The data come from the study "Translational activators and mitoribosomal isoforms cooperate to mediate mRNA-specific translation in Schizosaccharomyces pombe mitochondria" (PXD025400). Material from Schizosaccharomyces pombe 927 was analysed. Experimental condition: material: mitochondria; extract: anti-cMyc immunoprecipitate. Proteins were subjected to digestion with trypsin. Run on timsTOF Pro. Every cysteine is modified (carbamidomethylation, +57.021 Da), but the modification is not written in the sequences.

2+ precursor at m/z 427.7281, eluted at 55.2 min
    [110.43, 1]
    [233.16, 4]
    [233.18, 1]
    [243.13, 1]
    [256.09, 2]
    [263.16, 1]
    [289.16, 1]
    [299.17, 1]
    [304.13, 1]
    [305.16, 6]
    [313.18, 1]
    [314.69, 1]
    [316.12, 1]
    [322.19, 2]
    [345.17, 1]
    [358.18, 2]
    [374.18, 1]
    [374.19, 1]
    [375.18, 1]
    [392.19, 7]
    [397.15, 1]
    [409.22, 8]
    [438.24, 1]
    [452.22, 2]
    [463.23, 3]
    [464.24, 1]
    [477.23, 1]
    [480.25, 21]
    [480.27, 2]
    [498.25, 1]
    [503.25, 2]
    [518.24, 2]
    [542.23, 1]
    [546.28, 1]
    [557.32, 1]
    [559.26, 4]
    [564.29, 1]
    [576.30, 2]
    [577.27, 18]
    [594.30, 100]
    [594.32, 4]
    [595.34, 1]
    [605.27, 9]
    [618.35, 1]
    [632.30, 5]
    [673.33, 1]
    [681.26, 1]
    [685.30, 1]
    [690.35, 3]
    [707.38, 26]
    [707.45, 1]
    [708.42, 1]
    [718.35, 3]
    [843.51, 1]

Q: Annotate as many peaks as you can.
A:
| m/z | ion |
|---|---|
| 322.19 | y2+ +FR |
| 409.22 | y3+ +S |
| 480.25 | y4+ +A |
| 594.30 | y5+ +N |
| 707.38 | y6+ +L |
| 305.16 | y2-NH3+ |
| 392.19 | y3-NH3+ |
| 463.23 | y4-NH3+ |
| 577.27 | y5-NH3+ |
| 690.35 | y6-NH3+ |
| 358.18 | b3-NH3+ |
| 299.17 | internal-LNA |

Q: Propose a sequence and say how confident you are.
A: FLNASFR
Reliability: 0.99
Could also be: none in contention

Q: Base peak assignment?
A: The m/z 594.30 peak is y5+, meaning the last 5 residues (NASFR), charge 1+.

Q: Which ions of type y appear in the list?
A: y2, y3, y4, y5 and y6.

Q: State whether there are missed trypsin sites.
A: No missed sites.

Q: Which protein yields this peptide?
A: Ubiquinone biosynthesis monooxygenase COQ6, mitochondrial (coq6, Q9Y7Z9), residues 296 to 302.